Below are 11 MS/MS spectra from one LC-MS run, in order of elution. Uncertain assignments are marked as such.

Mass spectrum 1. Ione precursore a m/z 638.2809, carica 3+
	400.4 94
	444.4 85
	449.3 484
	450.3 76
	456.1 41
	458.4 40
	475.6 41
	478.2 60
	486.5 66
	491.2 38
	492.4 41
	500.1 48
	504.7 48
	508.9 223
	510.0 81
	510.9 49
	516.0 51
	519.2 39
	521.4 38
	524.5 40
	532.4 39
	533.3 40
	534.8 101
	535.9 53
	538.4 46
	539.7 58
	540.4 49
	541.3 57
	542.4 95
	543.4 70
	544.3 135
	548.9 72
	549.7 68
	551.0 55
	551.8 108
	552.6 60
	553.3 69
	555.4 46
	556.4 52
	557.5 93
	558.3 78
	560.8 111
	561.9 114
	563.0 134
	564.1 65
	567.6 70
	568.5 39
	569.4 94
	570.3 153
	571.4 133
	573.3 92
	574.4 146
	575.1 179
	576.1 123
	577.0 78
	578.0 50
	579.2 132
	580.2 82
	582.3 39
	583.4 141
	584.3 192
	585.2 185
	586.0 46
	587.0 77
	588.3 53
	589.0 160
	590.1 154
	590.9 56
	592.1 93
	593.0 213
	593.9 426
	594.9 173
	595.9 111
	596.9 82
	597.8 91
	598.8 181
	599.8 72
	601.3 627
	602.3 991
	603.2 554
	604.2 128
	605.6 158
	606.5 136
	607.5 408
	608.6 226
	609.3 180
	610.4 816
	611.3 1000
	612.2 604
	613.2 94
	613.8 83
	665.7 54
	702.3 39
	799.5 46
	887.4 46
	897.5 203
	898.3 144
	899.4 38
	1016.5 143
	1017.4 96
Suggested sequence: RSELSQDAEPAGSQET[Phospho]K, probability 55% or RSELSQDAEPAGS[Phospho]QETK, probability 30%
Precursor neutral mass: 1911.821 Da
Ions assigned (top candidate): 897.5 (y8), 449.3 (y8(2+)), 573.3 (b5), 887.4 (b8), 444.4 (b8(2+)), 1016.5 (b9), 508.9 (b9(2+)), 557.5 (b10(2+)), 593.0 (b11(2+)), 702.3 (y7-98), 898.3 (y8 13C), 1017.4 (b9 13C)

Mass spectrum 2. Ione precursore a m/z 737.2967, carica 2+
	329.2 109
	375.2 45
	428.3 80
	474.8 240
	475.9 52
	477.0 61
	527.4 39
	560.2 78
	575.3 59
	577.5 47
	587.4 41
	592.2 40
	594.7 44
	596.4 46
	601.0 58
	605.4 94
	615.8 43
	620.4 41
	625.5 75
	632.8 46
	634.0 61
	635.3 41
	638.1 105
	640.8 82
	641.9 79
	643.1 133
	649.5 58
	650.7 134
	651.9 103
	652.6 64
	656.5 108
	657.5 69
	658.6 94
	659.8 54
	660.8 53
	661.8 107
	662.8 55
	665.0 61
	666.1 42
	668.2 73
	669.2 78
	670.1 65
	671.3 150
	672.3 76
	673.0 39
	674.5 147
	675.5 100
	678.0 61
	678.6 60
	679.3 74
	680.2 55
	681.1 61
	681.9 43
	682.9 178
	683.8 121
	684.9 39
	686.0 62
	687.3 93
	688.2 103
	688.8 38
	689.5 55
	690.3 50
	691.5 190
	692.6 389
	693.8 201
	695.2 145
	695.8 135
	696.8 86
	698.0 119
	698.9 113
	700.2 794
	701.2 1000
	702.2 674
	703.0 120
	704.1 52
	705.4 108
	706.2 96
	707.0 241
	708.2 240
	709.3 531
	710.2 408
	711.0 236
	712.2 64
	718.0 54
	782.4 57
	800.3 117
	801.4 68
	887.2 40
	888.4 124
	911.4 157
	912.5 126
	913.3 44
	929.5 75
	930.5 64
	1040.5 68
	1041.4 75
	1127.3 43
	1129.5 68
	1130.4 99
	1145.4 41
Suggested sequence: GTGEAEEEY[Phospho]VGPR, probability 99%
Modified residues: phosphorylation on Y9 | Cleavages seen: 7 of 12 | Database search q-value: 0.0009 | Precursor neutral mass: 1472.579 Da
Ions assigned: 329.2 (y3), 428.3 (y4), 671.3 (y5), 800.3 (y6), 929.5 (y7), 1129.5 (y9), 658.6 (y11(2+)), 1145.4 (b10), 911.4 (y7-18), 1040.5 (y8-18), 1041.4 (y8-17), 672.3 (y5 13C), 801.4 (y6 13C)

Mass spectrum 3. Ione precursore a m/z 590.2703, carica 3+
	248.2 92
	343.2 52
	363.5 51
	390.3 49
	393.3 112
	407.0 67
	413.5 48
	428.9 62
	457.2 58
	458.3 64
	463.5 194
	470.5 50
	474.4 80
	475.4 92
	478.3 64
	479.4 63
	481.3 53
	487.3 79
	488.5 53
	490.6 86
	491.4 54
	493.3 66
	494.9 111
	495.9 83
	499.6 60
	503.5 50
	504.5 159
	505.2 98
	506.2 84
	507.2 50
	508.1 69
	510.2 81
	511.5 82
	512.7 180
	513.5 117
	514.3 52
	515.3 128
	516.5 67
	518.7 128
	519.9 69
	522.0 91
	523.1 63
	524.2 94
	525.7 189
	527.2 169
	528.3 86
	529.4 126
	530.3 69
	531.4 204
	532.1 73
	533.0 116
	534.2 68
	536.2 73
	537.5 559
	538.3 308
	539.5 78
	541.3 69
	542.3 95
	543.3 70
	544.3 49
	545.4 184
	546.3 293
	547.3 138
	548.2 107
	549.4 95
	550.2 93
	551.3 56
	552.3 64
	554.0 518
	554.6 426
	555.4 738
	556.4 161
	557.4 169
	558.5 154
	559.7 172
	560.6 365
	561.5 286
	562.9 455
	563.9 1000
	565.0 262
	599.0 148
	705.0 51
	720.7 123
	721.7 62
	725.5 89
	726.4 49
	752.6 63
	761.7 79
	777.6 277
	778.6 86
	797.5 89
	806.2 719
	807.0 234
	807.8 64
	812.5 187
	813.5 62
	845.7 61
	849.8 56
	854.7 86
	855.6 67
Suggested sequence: ASGNY[Phospho]ATVISHNPETK, probability 45% or ASGNYAT[Phospho]VISHNPETK, probability 45%
Precursor neutral mass: 1767.789 Da
Ions assigned (top candidate): 248.2 (y2), 474.4 (y4), 725.5 (y6), 812.5 (y7), 463.5 (y8(2+)), 599.0 (y11(2+)), 777.6 (y13(2+)), 806.2 (y14(2+)), 537.5 (y14(3+)), 726.4 (y6 13C), 813.5 (y7 13C)

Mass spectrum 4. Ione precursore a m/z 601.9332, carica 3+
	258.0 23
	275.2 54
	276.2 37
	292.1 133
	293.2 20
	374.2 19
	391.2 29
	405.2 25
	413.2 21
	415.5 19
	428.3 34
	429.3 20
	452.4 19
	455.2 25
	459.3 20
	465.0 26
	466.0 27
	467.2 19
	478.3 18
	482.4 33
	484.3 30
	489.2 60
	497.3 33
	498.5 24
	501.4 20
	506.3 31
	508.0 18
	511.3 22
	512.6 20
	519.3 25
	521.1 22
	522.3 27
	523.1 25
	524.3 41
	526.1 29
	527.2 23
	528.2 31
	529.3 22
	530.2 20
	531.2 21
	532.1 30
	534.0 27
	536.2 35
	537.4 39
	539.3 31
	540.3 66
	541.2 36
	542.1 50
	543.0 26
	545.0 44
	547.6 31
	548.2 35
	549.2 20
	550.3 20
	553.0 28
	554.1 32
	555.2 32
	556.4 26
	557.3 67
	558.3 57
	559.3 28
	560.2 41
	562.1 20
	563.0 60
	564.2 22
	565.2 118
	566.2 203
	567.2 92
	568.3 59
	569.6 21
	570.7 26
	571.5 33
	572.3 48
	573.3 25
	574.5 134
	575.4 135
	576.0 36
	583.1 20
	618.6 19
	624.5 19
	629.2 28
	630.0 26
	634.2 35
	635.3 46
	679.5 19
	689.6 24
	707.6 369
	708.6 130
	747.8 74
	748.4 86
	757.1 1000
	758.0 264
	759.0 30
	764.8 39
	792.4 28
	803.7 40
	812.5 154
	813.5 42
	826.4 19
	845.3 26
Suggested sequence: YQVGVHY[Phospho]ELTEEEK, probability 99%
Modified residues: phosphorylation on Y7 | Cleavages seen: 5 of 13 | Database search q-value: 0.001 | Precursor neutral mass: 1802.778 Da
Ions assigned: 405.2 (y3), 635.3 (y5), 748.4 (y6), 707.6 (y11(2+)), 757.1 (y12(2+)), 292.1 (b2), 391.2 (b3)

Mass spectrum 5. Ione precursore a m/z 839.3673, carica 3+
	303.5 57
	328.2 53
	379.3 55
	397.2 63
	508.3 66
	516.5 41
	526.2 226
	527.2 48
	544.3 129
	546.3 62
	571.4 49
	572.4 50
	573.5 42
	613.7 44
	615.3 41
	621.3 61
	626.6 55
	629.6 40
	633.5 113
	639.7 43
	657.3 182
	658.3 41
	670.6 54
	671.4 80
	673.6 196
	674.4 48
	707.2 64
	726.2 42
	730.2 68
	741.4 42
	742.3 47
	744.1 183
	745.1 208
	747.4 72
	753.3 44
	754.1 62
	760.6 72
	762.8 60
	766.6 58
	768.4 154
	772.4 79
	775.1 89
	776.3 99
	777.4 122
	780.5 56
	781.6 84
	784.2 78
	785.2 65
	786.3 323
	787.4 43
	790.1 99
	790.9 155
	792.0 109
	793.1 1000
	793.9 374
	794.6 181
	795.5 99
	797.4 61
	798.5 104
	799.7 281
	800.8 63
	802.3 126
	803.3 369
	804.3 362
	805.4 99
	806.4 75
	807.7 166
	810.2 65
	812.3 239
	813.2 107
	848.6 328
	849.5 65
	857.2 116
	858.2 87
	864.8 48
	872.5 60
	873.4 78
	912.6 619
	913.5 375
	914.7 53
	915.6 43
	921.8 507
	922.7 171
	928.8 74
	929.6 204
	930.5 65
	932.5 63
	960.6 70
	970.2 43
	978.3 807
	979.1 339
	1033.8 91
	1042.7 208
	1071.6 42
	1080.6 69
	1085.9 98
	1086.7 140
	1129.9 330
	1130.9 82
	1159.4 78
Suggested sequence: EESSELEQPFAQDTS[Phospho]SVGPDRK, probability 45% or EESSELEQPFAQDTSS[Phospho]VGPDRK, probability 35% or EESSELEQPFAQDT[Phospho]SSVGPDRK, probability 20%
Precursor neutral mass: 2515.080 Da
Ions assigned (top candidate): 572.4 (y5), 671.4 (y6), 793.1 (y14(2+)), 857.2 (y15(2+)), 921.8 (y16(2+)), 978.3 (y17(2+)), 1042.7 (y18(2+)), 1085.9 (y19(2+)), 1129.9 (y20(2+)), 932.5 (b8), 872.5 (y16-98(2+)), 1080.6 (y20-98(2+)), 657.3 (b6-18), 786.3 (b7-18), 776.3 (a7), 744.1 (y14-98(2+) or y13(2+)), 658.3 (b6-18 13C), 787.4 (b7-18 13C)

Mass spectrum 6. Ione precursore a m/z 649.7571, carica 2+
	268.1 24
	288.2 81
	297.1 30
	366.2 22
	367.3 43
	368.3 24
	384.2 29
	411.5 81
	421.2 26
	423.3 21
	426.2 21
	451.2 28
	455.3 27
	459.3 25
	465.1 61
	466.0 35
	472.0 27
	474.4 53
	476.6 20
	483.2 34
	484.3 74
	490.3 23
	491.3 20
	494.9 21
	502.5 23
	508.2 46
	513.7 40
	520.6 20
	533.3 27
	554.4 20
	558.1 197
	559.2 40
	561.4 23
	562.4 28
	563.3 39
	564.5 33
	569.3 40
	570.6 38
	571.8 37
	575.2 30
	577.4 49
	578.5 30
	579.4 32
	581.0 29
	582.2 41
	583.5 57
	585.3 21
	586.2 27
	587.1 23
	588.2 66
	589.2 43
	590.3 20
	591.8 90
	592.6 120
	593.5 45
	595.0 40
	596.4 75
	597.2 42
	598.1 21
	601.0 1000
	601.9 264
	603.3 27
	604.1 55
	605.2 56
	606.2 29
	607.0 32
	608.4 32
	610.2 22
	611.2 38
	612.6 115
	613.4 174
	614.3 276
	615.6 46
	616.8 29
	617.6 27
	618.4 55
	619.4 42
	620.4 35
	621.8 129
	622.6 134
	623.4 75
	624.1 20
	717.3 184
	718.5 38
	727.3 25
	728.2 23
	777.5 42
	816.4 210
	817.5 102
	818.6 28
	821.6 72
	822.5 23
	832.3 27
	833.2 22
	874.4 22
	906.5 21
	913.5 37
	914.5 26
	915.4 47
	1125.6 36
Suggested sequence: S[Phospho]ESVVY[Phospho]ADIR, probability 90% or SES[Phospho]VVY[Phospho]ADIR, probability 10%
Modified residues: phosphorylation on S1 and phosphorylation on Y6 | Cleavages seen: 6 of 9 | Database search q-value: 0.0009 | Precursor neutral mass: 1297.500 Da
Ions assigned (top candidate): 288.2 (y2), 474.4 (y4), 717.3 (y5), 816.4 (y6), 915.4 (y7), 297.1 (b2), 384.2 (b3), 483.2 (b4), 582.2 (b5), 465.1 (b4-18), 484.3 (b5-98), 727.3 (b6-98), 913.5 (b8-98), 601.0 (p-98(2+)), 718.5 (y5 13C), 817.5 (y6 13C), 914.5 (b8-98 13C)

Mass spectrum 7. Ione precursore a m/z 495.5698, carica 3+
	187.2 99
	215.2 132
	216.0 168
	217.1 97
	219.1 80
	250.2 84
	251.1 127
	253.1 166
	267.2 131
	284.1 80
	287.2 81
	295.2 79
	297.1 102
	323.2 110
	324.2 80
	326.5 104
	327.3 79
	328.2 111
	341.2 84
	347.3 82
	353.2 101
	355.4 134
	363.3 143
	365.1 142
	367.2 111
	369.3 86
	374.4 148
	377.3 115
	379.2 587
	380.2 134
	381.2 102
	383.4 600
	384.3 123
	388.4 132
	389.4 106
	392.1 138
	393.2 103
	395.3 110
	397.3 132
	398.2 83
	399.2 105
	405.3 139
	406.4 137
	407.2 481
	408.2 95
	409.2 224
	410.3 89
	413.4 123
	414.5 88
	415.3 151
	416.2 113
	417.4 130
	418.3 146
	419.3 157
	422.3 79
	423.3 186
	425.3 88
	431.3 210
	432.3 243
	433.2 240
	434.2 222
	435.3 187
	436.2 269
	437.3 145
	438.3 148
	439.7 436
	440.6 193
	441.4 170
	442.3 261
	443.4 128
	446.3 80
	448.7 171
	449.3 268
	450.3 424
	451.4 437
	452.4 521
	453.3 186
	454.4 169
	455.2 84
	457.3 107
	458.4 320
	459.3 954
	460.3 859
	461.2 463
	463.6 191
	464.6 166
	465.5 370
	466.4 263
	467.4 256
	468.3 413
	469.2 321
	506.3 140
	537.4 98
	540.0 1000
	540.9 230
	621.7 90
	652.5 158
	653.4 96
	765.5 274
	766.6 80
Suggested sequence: Y[Phospho]YVTIIDAPGHR, probability 55% or YY[Phospho]VTIIDAPGHR, probability 45%
Precursor neutral mass: 1483.688 Da
Ions assigned (top candidate): 369.3 (y3), 537.4 (y5), 652.5 (y6), 765.5 (y7), 383.4 (y7(2+)), 439.7 (y8(2+)), 540.0 (y10(2+)), 621.7 (y11(2+)), 407.2 (b2), 506.3 (b3), 417.4 (b6(2+)), 295.2 (y2-17), 379.2 (a2), 408.2 (b2 13C), 766.6 (y7 13C)

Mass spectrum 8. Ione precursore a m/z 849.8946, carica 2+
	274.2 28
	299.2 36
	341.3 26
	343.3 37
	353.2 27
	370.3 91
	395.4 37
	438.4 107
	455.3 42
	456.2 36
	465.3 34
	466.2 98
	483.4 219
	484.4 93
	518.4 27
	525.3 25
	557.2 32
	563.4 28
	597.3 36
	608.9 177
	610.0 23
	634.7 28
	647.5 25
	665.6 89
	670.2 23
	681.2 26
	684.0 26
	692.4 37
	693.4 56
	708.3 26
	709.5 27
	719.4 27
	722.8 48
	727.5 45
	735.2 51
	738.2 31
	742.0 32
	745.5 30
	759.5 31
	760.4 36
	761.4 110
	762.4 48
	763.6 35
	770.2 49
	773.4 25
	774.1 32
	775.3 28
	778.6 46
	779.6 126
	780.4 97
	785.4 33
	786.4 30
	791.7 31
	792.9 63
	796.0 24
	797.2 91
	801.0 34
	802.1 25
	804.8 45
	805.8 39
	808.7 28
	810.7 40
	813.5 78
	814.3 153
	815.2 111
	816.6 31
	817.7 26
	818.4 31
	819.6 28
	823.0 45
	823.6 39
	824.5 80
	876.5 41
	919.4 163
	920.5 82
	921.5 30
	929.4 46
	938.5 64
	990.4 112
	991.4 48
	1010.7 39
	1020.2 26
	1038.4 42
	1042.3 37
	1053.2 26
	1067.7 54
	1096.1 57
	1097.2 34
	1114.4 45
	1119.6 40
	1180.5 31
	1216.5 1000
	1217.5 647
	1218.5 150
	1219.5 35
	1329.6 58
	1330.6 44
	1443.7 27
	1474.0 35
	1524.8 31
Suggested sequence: AALNLPEAASY[Phospho]DEVR, probability 99%
Modified residues: phosphorylation on Y11 | Cleavages seen: 11 of 14 | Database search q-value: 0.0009 | Precursor neutral mass: 1697.775 Da
Ions assigned: 274.2 (y2), 518.4 (y4), 761.4 (y5), 919.4 (y7), 990.4 (y8), 1119.6 (y9), 1216.5 (y10), 608.9 (y10(2+)), 1329.6 (y11), 665.6 (y11(2+)), 1443.7 (y12), 814.3 (y14(2+)), 370.3 (b4), 483.4 (b5), 709.5 (b7), 938.5 (b10), 1524.8 (b14), 353.2 (b4-17), 465.3 (b5-18), 466.2 (b5-17), 563.4 (b6-17), 692.4 (b7-17), 455.3 (a5), 484.4 (b5 13C), 991.4 (y8 13C), 1217.5 (y10 13C), 1330.6 (y11 13C)

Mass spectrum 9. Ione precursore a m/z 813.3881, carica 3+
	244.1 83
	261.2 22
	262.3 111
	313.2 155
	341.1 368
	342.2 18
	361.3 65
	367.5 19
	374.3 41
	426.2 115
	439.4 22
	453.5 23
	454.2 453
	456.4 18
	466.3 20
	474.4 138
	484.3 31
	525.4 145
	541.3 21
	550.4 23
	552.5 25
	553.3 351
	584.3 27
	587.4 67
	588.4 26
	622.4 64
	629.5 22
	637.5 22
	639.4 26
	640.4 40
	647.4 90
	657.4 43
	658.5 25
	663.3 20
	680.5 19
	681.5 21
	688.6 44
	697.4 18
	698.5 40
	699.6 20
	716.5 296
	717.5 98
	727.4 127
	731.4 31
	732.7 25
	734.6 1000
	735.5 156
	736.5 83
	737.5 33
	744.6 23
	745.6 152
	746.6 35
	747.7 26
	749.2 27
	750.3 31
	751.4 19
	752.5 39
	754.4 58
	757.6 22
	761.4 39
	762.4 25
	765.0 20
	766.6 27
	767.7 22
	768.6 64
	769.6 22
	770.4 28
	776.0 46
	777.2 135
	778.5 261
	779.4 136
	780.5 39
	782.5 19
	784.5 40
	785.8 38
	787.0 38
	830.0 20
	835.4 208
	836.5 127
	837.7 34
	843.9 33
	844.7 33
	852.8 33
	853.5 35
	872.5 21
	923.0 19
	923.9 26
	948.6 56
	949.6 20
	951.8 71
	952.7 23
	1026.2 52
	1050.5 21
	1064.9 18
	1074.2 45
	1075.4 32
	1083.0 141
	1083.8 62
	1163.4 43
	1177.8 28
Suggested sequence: LC[+58.0055]DFGSASHVADNDITPYLVSR, probability 90%
Precursor neutral mass: 2437.142 Da
Ions assigned: 262.3 (y2), 361.3 (y3), 474.4 (y4), 637.5 (y5), 734.6 (y6), 835.4 (y7), 948.6 (y8), 1177.8 (y10), 1083.0 (y20(2+)), 681.5 (b6), 341.1 (b6(2+)), 1075.4 (b10), 745.6 (b14(2+)), 244.1 (y2-18), 735.5 (y6 13C), 836.5 (y7 13C), 949.6 (y8 13C)

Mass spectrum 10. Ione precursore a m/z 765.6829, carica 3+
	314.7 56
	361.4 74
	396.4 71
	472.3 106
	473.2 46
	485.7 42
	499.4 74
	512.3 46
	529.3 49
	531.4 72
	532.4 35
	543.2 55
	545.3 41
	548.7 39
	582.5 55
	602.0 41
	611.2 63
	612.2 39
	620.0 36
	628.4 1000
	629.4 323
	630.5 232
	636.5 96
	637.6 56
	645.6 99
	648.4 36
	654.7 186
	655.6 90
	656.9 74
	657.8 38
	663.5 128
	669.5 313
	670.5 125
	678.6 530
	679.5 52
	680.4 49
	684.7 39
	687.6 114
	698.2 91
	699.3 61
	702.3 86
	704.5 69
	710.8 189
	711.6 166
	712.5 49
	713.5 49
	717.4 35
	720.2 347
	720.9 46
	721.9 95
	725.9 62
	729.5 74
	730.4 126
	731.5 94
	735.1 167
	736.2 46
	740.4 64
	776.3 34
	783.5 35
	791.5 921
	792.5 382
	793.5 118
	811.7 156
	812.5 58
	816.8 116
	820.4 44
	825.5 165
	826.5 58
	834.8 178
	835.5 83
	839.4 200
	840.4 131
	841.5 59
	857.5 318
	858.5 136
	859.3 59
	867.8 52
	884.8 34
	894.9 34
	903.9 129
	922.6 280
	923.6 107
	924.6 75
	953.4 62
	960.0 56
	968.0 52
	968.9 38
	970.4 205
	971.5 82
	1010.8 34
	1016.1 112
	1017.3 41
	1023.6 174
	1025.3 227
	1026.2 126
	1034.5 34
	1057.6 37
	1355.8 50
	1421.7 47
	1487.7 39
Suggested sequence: DLY[Phospho]ANTVLSGGTTMYPGIADR, probability 99%
Modified residues: phosphorylation on Y3 | Cleavages seen: 11 of 20 | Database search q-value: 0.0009 | Precursor neutral mass: 2294.027 Da
Ions assigned: 361.4 (y3), 531.4 (y5), 628.4 (y6), 314.7 (y6(2+)), 791.5 (y7), 922.6 (y8), 1023.6 (y9), 512.3 (y9(2+)), 620.0 (y12(2+)), 663.5 (y13(2+)), 720.2 (y14(2+)), 472.3 (b3), 543.2 (b4), 857.5 (b7), 970.4 (b8), 1057.6 (b9), 687.6 (b13(2+)), 834.8 (b15(2+)), 968.0 (b18(2+)), 1421.7 (y14-17), 740.4 (b6-18), 839.4 (b7-18), 678.6 (b13-18(2+)), 1487.7 (b14-17), 825.5 (b15-18(2+)), 473.2 (b3 13C), 629.4 (y6 13C), 792.5 (y7 13C), 858.5 (b7 13C), 923.6 (y8 13C), 971.5 (b8 13C)

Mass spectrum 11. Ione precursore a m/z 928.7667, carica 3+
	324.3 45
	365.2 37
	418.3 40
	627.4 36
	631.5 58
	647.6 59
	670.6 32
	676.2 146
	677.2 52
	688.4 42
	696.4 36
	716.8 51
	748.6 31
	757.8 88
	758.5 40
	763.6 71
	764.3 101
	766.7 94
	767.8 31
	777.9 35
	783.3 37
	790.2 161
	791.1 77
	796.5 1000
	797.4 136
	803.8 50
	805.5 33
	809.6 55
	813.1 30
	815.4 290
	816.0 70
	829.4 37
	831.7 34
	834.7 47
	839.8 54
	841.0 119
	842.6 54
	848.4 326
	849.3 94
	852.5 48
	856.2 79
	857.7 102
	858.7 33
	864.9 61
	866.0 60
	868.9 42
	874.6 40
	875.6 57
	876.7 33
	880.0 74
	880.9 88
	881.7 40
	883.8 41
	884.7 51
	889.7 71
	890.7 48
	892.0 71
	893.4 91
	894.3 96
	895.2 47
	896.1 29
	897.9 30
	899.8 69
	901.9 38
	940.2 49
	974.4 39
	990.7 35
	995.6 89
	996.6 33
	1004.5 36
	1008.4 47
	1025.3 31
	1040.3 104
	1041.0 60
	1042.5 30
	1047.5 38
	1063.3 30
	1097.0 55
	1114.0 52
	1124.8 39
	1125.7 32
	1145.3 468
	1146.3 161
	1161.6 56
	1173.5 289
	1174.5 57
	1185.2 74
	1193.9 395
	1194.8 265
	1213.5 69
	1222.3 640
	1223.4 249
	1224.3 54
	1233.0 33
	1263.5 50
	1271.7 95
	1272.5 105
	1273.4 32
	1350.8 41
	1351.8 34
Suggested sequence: ELVGPPLAETVFT[Phospho]PKTS[Phospho]PENVQDR, probability 75% or ELVGPPLAET[Phospho]VFTPKTS[Phospho]PENVQDR, probability 15%
Precursor neutral mass: 2783.278 Da
Ions assigned (top candidate): 418.3 (y3), 857.7 (y7), 676.2 (y11(2+)), 1040.3 (y17(2+)), 1145.3 (y19(2+)), 1193.9 (y20(2+)), 796.5 (y20(3+)), 1222.3 (y21(2+)), 1271.7 (y22(2+)), 848.4 (y22(3+)), 995.6 (y16-18(2+)), 1173.5 (y21-98(2+)), 766.7 (b14(2+) or y12(2+)), 880.9 (b16(2+) or y14-17(2+)), 858.7 (y7 13C)

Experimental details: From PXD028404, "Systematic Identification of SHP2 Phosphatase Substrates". Taxonomy: Homo sapiens. Sample conditions: strain: HEK293 SHP2 knockout; material: cells; genotype: SHP2 C459S/D425A substrate-trapping mutant; treatment: EGF; extract: global, PT66 phosphotyrosine antibody and PolyMAC enrichment. Protein digestion was performed with trypsin. Which instrument and fragmentation? LTQ Orbitrap Velos and CID. Fragment masses are of low resolution, good to about 0.5 m/z.